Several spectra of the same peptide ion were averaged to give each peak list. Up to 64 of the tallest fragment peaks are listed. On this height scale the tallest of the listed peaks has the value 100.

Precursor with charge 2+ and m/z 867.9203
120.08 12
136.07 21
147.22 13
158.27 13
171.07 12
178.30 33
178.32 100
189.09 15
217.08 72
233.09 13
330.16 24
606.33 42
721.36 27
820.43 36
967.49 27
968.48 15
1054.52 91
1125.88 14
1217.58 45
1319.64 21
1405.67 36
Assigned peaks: 606.33 y5 | 721.36 y6 +D | 820.43 y7 +V | 967.49 y8 +F | 1054.52 y9 +S | 1217.58 y10 +Y | 1405.67 y12 +ST | 217.08 b2 +SE | 330.16 b3 +L | 189.09 a2 | 120.08 immonium F | 136.07 immonium Y | 968.48 y8 13C
Candidate peptides:
1) SELSTYSFVDNVAFR | confident, 99%
Calculated monoisotopic mass: 1733.8261 Da
Residues whose order the peaks leave open: S1-E2, S4-T5, N11-R15

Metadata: Organism(s): Escherichia coli. Fragment ions were generated by HCD.